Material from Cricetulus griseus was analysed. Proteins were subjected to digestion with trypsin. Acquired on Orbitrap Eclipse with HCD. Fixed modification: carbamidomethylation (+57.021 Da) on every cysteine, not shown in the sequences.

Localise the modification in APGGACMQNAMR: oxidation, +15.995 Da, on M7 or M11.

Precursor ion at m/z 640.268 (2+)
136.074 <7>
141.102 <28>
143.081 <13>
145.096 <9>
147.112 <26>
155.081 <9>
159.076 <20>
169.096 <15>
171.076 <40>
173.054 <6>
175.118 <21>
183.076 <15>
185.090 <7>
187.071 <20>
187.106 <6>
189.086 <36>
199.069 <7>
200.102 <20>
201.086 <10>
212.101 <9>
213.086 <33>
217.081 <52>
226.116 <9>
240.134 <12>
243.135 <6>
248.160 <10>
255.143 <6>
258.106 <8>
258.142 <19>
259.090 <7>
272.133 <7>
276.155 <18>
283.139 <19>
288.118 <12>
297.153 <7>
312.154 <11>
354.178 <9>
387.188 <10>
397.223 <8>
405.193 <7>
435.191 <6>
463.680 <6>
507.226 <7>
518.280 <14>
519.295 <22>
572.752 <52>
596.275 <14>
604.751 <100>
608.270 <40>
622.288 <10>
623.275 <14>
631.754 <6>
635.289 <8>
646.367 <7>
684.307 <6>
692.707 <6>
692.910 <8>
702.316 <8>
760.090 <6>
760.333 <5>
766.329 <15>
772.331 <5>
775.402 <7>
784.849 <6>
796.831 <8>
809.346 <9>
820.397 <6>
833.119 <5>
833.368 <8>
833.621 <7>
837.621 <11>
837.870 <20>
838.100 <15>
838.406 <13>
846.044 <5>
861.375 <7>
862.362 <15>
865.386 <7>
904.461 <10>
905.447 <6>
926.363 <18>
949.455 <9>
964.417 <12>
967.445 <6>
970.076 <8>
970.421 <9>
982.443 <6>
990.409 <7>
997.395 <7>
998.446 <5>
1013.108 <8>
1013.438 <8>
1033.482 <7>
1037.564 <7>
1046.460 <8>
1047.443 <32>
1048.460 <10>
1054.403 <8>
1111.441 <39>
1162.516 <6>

APGGACMQNAM(ox)R, with M11 as the site. M11 accounts for y4 at 507.226 and y5 at 635.289, which M7 cannot do.

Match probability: 95%
Assigned peaks: 604.751: y11++ | 572.752: y11-CH4SO++ | 608.270: precursor-CH4SO++ | 1111.441: y10 | 1047.443: y10-CH4SO | 141.102: a2 | 175.118: y1 | 283.139: b4 | 926.363: y7 | 862.362: y7-CH4SO | 169.096: b2 | 766.329: y6 | 212.101: int(PGG) | 354.178: b5 | 226.116: b3 | 635.289: y5 | 1054.403: y9 | 997.395: y8 | 507.226: y4 | 255.143: a4 | 631.754: precursor-NH3++ | 463.680: y7++